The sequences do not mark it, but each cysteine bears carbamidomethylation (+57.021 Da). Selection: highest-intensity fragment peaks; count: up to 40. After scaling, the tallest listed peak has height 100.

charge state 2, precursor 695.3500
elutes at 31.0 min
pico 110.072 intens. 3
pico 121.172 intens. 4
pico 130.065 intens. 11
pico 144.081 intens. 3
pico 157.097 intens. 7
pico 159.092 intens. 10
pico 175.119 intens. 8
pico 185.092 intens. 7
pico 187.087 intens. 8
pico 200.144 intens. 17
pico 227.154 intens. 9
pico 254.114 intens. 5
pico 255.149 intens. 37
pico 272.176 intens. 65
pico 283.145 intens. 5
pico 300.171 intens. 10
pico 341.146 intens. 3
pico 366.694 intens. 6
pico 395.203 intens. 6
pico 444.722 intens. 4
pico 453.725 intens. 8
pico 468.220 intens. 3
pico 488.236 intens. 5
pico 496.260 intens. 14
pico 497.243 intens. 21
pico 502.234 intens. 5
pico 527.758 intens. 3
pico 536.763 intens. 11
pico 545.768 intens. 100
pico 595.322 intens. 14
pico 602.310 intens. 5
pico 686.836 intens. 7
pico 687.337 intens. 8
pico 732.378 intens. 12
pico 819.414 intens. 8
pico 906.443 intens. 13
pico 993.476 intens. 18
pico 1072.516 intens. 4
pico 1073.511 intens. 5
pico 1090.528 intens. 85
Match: WLPSSSHVTGYR
How sure: 0.99
Close rivals: none found
Chemical formula: C63H92N18O18 | Bond coverage: 9 of 11 | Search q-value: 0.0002 | Observed mass: 1388.685 Da | Residues the ladder does not order: V8-T9, G10-Y11
Peak labels: 110.072 = imm. H, 157.097 = int PS-CO, 159.092 = imm. W, 175.119 = y1, 185.092 = int PS, 272.176 = a2, 300.171 = b2, 366.694 = y6++, 395.203 = y3, 444.722 = y8-H2O++, 453.725 = y8++, 488.236 = y9-H2O++, 497.243 = y9++, 536.763 = y10-H2O++, 545.768 = y10++, 595.322 = y5, 602.310 = y11++, 686.836 = precursor-NH3++, 687.337 = precursor-NH3++ iso1, 732.378 = y6, 819.414 = y7, 906.443 = y8, 993.476 = y9, 1072.516 = y10-H2O, 1073.511 = y10-NH3, 1090.528 = y10

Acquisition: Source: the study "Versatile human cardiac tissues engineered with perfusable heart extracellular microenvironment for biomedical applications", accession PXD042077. The origin of the sample is Sus scrofa domesticus. Experimental condition: material: decellularized heart extracellular matrix hydrogel. The digest was prepared with trypsin. Mass spectrometer Q Exactive HF, fragmentation HCD.